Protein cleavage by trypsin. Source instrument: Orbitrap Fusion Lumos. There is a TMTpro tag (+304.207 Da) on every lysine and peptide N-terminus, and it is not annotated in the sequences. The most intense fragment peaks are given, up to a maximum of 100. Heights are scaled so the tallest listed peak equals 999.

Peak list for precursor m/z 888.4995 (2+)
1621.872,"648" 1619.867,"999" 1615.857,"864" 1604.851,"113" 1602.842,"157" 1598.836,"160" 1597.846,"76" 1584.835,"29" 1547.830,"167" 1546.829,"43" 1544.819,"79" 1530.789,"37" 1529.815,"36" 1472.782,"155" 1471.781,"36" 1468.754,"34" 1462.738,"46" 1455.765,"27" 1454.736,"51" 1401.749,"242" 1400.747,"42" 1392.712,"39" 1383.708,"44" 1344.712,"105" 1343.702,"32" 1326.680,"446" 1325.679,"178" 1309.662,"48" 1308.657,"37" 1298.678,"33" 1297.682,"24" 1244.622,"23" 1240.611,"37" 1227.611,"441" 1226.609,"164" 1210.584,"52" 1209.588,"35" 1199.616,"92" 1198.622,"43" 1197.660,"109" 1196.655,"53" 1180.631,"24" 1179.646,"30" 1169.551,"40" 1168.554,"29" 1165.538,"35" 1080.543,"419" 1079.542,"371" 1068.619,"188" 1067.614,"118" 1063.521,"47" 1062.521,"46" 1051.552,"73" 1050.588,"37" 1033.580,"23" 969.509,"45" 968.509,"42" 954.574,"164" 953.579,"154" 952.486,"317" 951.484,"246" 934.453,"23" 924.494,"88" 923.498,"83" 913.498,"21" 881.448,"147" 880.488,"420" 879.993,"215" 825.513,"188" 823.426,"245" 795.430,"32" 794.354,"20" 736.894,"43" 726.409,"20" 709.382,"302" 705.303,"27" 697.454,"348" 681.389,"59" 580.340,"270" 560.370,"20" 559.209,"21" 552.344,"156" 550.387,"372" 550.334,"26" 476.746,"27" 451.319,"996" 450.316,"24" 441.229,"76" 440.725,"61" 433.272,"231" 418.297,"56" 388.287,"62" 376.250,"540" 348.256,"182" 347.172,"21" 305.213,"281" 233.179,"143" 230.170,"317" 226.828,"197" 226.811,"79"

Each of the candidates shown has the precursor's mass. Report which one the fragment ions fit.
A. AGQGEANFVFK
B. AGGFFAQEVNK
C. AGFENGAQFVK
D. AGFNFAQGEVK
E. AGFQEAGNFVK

It is C, AGFENGAQFVK. For the b and y ions, the match counts are 8 for A, 6 for B, 17 for C, 10 for D and 13 for E.

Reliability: confident
Fragment assignments: 451.319 [y1 +K], 550.387 [y2 +V], 697.454 [y3 +F], 825.513 [y4 +Q], 953.579 [y6 +GA], 1067.614 [y7 +N], 1196.655 [y8 +E], 1400.747 [y10 +GF], 376.250 [b1 +A], 433.272 [b2 +G], 580.340 [b3 +F], 709.382 [b4 +E], 823.426 [b5 +N], 951.484 [b7 +GA], 1079.542 [b8 +Q], 1226.609 [b9 +F], 1325.679 [b10 +V], 1050.588 [y7-NH3], 1383.708 [y10-NH3], 934.453 [b7-NH3], 1062.521 [b8-NH3], 1209.588 [b9-NH3], 1308.657 [b10-NH3], 348.256 [a1], 552.344 [a3], 681.389 [a4], 795.430 [a5], 1051.552 [a8], 1198.622 [a9], 1297.682 [a10], 879.993 [precursor-NH3++], 347.172 [internal AQF], 305.213 [whole tag], 880.488 [precursor-NH3++ M+1], 954.574 [y6 M+1], 1063.521 [b8-NH3 M+1], 1080.543 [b8 M+1], 1298.678 [a10 M+1], 1309.662 [b10-NH3 M+1]